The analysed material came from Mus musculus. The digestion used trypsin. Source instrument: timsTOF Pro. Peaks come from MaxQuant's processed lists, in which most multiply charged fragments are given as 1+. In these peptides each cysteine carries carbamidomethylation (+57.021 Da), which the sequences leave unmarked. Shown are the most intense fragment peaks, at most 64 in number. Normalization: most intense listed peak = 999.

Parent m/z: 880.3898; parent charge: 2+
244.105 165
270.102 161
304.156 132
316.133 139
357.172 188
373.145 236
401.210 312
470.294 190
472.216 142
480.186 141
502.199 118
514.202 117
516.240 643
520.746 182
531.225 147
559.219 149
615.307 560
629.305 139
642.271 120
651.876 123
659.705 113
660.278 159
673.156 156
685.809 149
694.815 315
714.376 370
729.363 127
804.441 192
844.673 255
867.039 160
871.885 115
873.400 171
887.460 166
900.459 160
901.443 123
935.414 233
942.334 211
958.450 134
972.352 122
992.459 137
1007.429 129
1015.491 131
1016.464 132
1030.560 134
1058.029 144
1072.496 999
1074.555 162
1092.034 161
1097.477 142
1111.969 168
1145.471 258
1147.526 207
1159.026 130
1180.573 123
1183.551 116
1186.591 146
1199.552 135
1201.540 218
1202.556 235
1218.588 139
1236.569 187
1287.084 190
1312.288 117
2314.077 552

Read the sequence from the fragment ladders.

Charge 2+ and m/z 880.3898 put the neutral mass of the precursor at 1758.765 Da.

y ladder, read from the C-terminal end, beginning with water plus a proton (19.018):
y2 304.156: +285.138 = tentatively E + R, or V + W, order unknown
y3 401.210: +97.054 = P
y4 516.240: +115.030 = D
y5 615.307: +99.067 = V
y6 714.376: +99.069 = V
y7 900.459: +186.083 = W
y8 1015.491: +115.032 = D
y9 1072.496: +57.005 = G
y10 1201.540: +129.044 = E
The whole peptide (MH+) lies 558.23 above the last y ion, matching a stretch of undetermined residues

Series: b; read from: N-terminus; start: a proton (1.007):
b2 244.105: +243.098 = tentatively D + Q, or E + N, or G + W, order unknown
b3 373.145: +129.040 = E
b4 559.219: +186.074 = W
b(n) 1145.471: +586.252 = a stretch of undetermined residues

The steps fix <gap 243.098>EWEGDWVVDP<gap 285.138>, where a mass stands for residues that they leave open.

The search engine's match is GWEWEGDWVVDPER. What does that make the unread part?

243.098: GW, 243.101 by calculation
285.138: ER, 285.144 by calculation
The peptide's calculated mass is 1758.764 Da.

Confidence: 99%
Identified fragments: {"1072.496": "y9", "516.240": "y4", "615.307": "y5", "714.376": "y6", "401.210": "y3", "1145.471": "b9", "373.145": "b3", "1201.540": "y10", "244.105": "b2", "900.459": "y7", "559.219": "b4", "685.809": "y11-NH3^2+", "304.156": "y2", "1015.491": "y8", "1183.551": "y10-H2O", "871.885": "parent-NH3^2+"}